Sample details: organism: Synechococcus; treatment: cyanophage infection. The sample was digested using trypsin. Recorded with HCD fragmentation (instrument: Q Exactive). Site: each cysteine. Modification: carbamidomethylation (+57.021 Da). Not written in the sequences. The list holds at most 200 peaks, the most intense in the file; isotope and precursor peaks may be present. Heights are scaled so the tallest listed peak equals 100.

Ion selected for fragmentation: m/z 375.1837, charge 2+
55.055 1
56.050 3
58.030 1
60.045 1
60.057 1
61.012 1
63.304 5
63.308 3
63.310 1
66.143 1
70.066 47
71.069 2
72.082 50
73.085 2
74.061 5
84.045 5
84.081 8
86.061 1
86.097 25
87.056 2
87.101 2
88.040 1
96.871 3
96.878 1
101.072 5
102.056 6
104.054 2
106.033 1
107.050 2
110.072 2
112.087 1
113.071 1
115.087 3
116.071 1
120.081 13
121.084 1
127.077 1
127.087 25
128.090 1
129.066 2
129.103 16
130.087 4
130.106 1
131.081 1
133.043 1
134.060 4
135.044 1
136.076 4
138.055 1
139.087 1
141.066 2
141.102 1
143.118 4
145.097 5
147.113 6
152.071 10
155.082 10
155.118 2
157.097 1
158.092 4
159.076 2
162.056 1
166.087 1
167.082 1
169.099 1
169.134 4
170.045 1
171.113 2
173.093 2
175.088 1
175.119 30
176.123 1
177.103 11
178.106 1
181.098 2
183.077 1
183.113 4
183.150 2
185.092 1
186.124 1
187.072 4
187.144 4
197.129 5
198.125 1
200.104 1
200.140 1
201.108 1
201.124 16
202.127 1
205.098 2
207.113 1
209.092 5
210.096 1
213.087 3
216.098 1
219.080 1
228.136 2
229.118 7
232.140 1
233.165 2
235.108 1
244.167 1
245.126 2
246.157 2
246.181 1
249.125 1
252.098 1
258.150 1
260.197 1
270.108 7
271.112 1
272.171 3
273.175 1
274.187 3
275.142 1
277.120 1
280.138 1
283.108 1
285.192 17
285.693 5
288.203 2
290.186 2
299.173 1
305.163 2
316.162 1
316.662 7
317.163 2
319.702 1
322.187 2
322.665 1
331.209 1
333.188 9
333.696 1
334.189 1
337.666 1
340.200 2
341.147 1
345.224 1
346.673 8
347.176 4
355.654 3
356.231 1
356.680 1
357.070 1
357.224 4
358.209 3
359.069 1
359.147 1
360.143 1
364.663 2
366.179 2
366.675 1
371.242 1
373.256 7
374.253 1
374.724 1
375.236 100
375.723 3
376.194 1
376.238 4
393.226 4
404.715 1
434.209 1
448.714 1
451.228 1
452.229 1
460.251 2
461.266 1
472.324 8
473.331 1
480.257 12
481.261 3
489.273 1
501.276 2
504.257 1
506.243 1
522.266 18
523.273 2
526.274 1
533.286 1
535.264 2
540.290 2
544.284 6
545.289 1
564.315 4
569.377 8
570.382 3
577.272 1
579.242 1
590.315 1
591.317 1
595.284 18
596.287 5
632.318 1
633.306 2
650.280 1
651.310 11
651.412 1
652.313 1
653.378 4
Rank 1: GPDFSAR
Assignment confidence: 99%
PTMs: none | Molecular formula: C32H48N10O11 | Intensity explained: 26% | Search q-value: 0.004 | Neutral mass: 748.353 Da | Cleavage: one end was not made by the enzyme | Order not shown by the fragments: none
Peaks accounted for: 70.066: immonium P; 175.119: y1; 127.087: a2; 595.284: y5; 120.081: immonium F; 480.257: y4; 155.082: b2; 333.188: y3; 346.673: y6 2+; 270.108: b3; 596.287: y5 iso1; 158.092: y1-NH3; 347.176: y6 2+ iso1; 481.261: y4 iso1; 366.179: prec-H2O 2+; 246.157: y2; 71.069: immonium P iso1; 112.087: immonium R-NH3; 577.272: y5-H2O; 337.666: y6-H2O 2+; 60.045: immonium S; 176.123: y1 iso1; 128.090: a2 iso1; 334.189: y3 iso1; 252.098: b3-H2O; 316.162: y3-NH3; 88.040: immonium D; 271.112: b3 iso1; 121.084: immonium F iso1